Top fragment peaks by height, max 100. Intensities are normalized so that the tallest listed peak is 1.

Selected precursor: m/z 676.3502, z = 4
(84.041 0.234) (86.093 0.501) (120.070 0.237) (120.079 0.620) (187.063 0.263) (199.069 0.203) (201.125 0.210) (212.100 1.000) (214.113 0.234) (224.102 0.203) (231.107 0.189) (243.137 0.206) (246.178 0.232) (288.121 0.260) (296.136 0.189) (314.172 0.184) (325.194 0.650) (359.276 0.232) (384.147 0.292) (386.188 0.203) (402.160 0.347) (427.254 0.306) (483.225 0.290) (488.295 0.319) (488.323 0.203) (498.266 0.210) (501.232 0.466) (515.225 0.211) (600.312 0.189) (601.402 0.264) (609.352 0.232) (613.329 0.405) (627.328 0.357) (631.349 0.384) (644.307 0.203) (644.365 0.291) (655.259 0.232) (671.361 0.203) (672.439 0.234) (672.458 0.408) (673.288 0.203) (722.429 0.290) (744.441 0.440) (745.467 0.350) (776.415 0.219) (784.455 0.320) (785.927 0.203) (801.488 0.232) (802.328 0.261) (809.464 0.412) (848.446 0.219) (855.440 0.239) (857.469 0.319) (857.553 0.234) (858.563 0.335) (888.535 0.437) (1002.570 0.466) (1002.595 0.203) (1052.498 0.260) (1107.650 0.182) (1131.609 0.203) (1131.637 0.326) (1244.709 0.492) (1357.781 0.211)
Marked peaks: 246.178 = y2 | 359.276 = y3 | 488.323 = y4 | 601.402 = y5 | 672.439 = y6 | 801.488 = y7 | 1002.570 = y9 | 1131.609 = y10 | 1244.709 = y11 | 1357.781 = y12 | 288.121 = b3 | 402.160 = b4 | 501.232 = b5 | 673.288 = b7 | 802.328 = b8 | 784.455 = y7-NH3 | 776.415 = y14-NH3^2+ | 384.147 = b4-H2O | 483.225 = b5-H2O | 655.259 = b7-H2O | 314.172 = internal EAL | 120.079 = imm F
Top hit: DATNVGDEGGFAPNILENSEALELVK (prob. 0.90)
Molecular formula: C116H184N30O44 | Monoisotopic mass: 2701.3083 Da | Intensity explained: 34% | Source protein: Gamma-enolase (ENO2, P09104) | Taxon: Homo sapiens | Stretches of unproven order: D1-T3, G6-D7, G9-N14, N18-S19, V25-K26

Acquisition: Sample origin: Homo sapiens. Conditions of this sample: strain: 414C2 induced pluripotent stem cell line; material: cells. Digested with trypsin. Which instrument? TripleTOF 5600.